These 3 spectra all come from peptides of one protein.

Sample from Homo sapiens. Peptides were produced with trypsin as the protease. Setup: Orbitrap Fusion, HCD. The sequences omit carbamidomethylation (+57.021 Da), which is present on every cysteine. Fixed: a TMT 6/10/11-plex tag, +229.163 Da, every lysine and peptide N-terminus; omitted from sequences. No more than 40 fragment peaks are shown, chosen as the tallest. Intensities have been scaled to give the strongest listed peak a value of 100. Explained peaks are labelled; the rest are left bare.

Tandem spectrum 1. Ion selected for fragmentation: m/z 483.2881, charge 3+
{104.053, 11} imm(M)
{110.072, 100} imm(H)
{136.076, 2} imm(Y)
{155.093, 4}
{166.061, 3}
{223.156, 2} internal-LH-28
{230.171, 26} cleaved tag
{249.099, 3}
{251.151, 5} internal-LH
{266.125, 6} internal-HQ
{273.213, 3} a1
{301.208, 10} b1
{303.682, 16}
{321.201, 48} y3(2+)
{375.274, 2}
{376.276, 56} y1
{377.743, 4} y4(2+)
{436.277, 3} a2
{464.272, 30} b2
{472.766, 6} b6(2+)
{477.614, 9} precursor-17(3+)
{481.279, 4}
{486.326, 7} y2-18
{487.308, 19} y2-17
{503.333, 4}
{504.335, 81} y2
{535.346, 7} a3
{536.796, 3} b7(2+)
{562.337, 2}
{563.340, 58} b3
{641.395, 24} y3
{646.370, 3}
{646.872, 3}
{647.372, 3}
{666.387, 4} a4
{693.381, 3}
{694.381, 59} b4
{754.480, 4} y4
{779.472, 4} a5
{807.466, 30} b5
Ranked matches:
1. AYVMLHQK [very strong]

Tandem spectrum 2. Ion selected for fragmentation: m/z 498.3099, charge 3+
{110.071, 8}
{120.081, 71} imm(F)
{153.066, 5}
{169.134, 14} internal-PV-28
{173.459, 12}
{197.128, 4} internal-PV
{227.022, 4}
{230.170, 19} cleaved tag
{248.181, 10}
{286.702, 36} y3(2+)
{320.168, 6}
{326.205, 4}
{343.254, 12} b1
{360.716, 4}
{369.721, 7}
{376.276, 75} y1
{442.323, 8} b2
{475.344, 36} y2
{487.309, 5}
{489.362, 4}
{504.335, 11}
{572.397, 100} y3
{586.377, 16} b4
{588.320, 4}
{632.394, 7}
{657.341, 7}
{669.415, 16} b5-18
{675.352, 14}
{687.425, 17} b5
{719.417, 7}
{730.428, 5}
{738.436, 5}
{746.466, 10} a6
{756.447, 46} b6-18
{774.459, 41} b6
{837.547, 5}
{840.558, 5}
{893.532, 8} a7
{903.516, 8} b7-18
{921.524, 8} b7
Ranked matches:
1. IVGSTSFPVK [very strong]

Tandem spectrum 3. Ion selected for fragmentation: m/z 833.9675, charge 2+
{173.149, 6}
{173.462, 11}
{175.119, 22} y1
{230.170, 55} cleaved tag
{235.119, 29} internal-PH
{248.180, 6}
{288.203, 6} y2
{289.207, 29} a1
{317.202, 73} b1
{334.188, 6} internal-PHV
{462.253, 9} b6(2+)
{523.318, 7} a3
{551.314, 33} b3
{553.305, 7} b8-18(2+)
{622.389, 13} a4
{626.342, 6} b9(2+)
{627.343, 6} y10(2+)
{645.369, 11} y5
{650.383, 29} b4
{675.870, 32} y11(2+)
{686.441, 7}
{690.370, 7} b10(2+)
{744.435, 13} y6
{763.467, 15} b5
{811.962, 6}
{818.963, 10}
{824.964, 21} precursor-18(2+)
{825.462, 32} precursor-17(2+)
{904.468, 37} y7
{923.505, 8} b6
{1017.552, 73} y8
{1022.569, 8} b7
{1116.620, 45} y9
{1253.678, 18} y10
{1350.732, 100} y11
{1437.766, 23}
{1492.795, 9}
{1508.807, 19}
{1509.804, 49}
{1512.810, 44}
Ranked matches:
1. SPHVLCVTQQLR [very strong]

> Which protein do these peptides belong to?
Zona pellucida-binding protein 1 (ZPBP, Q9BS86).

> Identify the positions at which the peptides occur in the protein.
IVGSTSFPVK (62-71), AYVMLHQK (72-79), SPHVLCVTQQLR (80-91).

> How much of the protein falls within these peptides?
They cover 9% of the protein, 30 of its 351 residues.